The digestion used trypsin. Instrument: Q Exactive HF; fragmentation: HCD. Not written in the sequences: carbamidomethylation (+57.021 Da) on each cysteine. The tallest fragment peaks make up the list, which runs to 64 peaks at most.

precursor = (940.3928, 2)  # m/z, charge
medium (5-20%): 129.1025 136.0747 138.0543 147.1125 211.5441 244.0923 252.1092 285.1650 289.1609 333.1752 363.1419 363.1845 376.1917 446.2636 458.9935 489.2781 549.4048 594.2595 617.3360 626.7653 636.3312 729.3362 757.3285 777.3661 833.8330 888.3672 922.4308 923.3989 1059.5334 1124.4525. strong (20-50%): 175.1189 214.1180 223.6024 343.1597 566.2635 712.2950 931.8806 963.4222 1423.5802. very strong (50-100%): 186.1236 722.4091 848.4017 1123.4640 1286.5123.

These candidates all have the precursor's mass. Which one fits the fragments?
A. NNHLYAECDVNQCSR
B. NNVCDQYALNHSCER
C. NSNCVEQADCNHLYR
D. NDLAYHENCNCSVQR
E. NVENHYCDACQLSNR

Which one? E, NVENHYCDACQLSNR.

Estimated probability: 0.99
Fragment annotation:
136.0747 Imm-Y
175.1189 y_1+
186.1236 a_2+
214.1180 b_2+
244.0923 int(EN)
252.1092 int(NH)
289.1609 y_2+
343.1597 b_3+
376.1917 y_3+
489.2781 y_4+
566.2635 a_5+
594.2595 b_5+
617.3360 y_5+
712.2950 y_11++
757.3285 b_6+
777.3661 y_6+
833.8330 y_13++
848.4017 y_7+
931.8806 prec-NH3++
963.4222 y_8+
1123.4640 y_9+
1286.5123 y_10+
1423.5802 y_11+